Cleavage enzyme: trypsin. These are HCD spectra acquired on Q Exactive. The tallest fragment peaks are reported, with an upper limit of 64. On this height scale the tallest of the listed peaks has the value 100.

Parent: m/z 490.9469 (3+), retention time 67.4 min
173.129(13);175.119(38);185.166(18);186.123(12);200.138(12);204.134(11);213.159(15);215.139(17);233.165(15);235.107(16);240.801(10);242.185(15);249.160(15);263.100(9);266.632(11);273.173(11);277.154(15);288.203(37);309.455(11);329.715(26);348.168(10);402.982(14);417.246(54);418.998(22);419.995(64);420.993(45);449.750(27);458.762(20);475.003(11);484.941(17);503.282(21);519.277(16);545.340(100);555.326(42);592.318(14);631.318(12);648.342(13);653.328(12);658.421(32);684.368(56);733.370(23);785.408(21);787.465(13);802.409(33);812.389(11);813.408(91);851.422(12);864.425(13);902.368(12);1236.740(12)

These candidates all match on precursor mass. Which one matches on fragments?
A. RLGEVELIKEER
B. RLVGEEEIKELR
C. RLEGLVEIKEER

Result: B, RLVGEEEIKELR. b and y ions with a match: 5 for A, 13 for B and 1 for C.

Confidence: very high, 99%
Ion assignments: y1 at 175.119, int LV-CO at 185.166, int LV at 213.159, int IK at 242.185, y4++ at 273.173, y2 at 288.203, y5++ at 329.715, y3 at 417.246, y7-H2O++ at 449.750, y7++ at 458.762, precursor-H2O+++ at 484.941, y4 at 545.340, b5 at 555.326, b10++ at 592.318, y5 at 658.421, b6 at 684.368, y6 at 787.465, b7 at 813.408